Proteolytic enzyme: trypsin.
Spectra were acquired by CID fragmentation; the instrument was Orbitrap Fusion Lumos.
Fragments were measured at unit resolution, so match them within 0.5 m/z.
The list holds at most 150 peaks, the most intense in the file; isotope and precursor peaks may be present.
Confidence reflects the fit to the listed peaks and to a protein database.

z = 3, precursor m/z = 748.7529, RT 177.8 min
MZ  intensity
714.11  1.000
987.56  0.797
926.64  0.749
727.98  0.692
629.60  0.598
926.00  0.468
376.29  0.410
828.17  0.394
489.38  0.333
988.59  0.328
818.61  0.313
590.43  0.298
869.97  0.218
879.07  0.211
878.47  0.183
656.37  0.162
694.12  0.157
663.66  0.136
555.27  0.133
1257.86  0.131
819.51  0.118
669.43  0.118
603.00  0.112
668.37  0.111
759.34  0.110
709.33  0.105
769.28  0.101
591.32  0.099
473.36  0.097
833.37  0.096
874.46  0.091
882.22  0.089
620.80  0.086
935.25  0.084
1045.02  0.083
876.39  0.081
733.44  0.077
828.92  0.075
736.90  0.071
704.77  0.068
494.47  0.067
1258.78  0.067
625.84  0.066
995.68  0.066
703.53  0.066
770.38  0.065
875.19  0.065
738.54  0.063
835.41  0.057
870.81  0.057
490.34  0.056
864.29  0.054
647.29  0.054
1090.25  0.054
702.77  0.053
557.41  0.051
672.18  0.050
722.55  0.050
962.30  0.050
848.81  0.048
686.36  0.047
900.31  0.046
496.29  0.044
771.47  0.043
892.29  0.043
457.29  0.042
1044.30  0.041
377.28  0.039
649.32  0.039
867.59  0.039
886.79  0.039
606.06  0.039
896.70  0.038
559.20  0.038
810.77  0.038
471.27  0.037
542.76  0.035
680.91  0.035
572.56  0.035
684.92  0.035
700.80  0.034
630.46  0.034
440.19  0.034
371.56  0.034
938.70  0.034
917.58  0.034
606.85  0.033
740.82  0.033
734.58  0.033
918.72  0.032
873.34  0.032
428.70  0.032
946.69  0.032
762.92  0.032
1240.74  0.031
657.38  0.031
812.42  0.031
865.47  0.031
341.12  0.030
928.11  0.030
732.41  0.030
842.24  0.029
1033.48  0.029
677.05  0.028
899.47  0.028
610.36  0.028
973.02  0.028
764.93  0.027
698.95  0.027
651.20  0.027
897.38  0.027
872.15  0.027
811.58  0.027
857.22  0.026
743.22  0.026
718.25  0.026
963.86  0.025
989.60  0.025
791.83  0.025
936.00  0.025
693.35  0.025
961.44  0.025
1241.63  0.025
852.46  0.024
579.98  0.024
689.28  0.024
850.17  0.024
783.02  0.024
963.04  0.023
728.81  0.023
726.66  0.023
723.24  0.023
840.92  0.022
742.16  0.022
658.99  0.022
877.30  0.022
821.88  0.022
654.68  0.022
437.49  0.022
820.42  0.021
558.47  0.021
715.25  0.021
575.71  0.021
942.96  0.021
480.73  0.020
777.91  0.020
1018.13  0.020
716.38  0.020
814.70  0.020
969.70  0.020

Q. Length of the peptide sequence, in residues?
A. It contains 16 residues.

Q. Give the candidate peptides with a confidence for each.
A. (+229.16)-SNQTVDIPENVDITLK(+229.16), 0.99

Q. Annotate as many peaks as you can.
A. y1 = 376.29, y2 = 489.38, y3 = 590.43, y4 = 703.53, y5 = 818.61, y6 = 917.58, y9 = 1257.86, y9(2+) = 629.60, b5 = 759.34, b6 = 874.46, b7 = 987.56, b11(2+) = 714.11, b13(2+) = 828.17, b14(2+) = 878.47, b15(2+) = 935.25, b15-H2O(2+) = 926.00, y1 M+1 = 377.28, y2 M+1 = 490.34, y3 M+1 = 591.32, y5 M+1 = 819.51, b7 M+1 = 988.59, y9 M+1 = 1258.78

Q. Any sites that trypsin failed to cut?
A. No missed sites.

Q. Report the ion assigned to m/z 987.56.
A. The ion at m/z 987.56 is b7, corresponding to the first 7 residues (SNQTVDI), charge 1+.